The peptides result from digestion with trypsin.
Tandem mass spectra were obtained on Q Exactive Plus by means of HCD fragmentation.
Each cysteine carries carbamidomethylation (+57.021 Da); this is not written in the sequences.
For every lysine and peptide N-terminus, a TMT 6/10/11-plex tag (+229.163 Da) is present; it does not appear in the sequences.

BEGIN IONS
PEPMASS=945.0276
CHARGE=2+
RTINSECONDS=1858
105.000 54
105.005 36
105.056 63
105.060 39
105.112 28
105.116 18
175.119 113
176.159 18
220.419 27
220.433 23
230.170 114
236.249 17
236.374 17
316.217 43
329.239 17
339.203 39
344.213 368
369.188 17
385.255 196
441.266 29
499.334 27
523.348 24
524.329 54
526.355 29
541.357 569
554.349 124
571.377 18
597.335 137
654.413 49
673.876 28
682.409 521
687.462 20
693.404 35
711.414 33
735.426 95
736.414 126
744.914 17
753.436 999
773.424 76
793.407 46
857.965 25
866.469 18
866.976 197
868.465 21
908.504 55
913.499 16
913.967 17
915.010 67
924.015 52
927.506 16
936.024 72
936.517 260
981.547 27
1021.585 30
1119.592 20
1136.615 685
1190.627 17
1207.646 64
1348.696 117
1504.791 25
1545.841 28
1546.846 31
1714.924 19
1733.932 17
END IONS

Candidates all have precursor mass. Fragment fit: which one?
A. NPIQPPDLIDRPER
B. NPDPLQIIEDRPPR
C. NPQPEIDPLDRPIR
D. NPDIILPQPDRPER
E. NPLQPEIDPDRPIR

Answer: E

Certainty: 0.99
Fragment matches: 175.119 (y1); 385.255 (y3); 541.357 (y4); 753.436 (y6); 868.465 (y7); 981.547 (y8); 1207.646 (y10); 1545.841 (y13); 773.424 (y13 2+); 344.213 (b1); 441.266 (b2); 554.349 (b3); 682.409 (b4); 908.504 (b6); 1021.585 (b7); 1136.615 (b8); 1348.696 (b10); 1504.791 (b11); 1714.924 (b13); 857.965 (b13 2+); 523.348 (y4-H2O); 524.329 (y4-NH3); 735.426 (y6-H2O); 736.414 (y6-NH3); 1119.592 (b8-NH3); 316.217 (a1); 526.355 (a3); 654.413 (a4); 936.024 (prec-H2O 2+); 936.517 (prec-NH3 2+); 339.203 (PLQ internal); 369.188 (PDR internal); 230.170 (cleaved tag); 1546.846 (y13 M+1)